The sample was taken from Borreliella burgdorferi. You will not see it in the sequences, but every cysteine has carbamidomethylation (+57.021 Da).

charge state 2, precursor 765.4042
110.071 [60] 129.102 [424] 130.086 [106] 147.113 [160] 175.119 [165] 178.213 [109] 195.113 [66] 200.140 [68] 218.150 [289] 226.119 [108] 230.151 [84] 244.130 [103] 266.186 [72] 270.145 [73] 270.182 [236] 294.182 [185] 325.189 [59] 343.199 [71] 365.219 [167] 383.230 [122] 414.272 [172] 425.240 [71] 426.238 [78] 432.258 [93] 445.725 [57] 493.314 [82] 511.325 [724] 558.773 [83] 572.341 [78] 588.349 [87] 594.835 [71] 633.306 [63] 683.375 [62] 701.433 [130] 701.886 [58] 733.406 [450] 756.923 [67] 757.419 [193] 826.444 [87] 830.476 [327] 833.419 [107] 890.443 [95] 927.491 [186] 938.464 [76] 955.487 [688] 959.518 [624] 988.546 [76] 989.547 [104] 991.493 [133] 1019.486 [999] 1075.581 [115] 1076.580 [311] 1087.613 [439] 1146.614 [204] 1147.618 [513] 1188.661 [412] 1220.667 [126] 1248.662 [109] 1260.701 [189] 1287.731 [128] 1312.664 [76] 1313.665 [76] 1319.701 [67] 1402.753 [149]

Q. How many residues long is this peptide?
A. Residues: 14.

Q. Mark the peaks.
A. y1 (147.113), y2 (218.150), y4 (414.272), y5 (511.325), b5 (633.306), b7 (833.419), b8 (890.443), b8(2+) (445.725), b9 (1019.486), b10(2+) (558.773), b12 (1312.664), y1-H2O (129.102), y1-NH3 (130.086), y2-H2O (200.140), b8-CH4SO (826.444), b9-CH4SO (955.487), b12-CH4SO (1248.662), b13-CH4SO (1319.701), a9 (991.493), prec-CH4SO(2+) (733.406), int PPV (294.182), int PPVA (365.219), b12 iso1 (1313.665)

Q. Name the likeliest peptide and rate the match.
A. REM[Oxidation]SLSLGEPPVAK (prob. 99%)

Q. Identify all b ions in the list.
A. b5, b7, b8, b9, b10 and b12.

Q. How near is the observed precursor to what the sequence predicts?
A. Calculated m/z: 765.4032; error: +1.3 ppm.

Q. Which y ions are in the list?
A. y1, y2, y4 and y5.

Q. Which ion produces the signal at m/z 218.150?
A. The peak at m/z 218.150 is the ion y2, which here means the last 2 residues (AK), charge 1+.